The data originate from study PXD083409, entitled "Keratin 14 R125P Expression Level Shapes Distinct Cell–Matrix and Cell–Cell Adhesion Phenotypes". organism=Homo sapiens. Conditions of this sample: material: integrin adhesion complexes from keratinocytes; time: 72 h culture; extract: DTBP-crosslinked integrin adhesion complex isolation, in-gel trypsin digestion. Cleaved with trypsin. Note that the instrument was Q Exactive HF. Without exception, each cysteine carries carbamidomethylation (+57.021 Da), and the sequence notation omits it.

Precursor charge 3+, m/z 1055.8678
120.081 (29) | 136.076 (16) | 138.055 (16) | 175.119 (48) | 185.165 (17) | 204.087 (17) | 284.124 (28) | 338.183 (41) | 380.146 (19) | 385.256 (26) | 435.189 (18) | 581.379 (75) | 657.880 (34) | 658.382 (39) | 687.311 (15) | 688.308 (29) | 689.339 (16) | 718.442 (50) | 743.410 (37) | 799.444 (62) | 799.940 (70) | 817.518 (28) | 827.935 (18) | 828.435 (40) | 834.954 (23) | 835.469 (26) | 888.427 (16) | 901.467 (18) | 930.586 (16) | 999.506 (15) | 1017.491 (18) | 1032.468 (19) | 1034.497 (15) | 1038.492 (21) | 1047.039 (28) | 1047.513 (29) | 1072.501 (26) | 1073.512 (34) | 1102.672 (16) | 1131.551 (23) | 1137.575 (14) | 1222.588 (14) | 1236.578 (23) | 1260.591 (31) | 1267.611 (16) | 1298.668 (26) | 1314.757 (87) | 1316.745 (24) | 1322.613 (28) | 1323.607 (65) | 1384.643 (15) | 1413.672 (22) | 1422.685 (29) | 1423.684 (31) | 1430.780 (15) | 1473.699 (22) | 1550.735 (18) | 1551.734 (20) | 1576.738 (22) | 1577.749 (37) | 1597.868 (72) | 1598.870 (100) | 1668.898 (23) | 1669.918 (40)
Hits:
#1 SSSSQTLTQFDSNIAPADPDTAIVHPVPIR selected as M+1, probability 75%
#2 SSSSQTLTQFDSN(+0.98)IAPADPDTAIVHPVPIR, probability 5%
Measured neutral mass: 3164.582 Da (M+1 peak)
Peak labels (best match): immonium F at 120.08, y1 at 175.12, internal PAD at 284.12, y3 at 385.26, y5 at 581.38, y12++ at 657.88, y12++ M+1 at 658.38, y6 at 718.44, y15++ at 799.44, y15++ M+1 at 799.94, y7 at 817.52, y16++ at 834.95, y8 at 930.59, y10 at 1102.67, y12 at 1314.76, y15 at 1597.87, y15 M+1 at 1598.87, y16 at 1668.90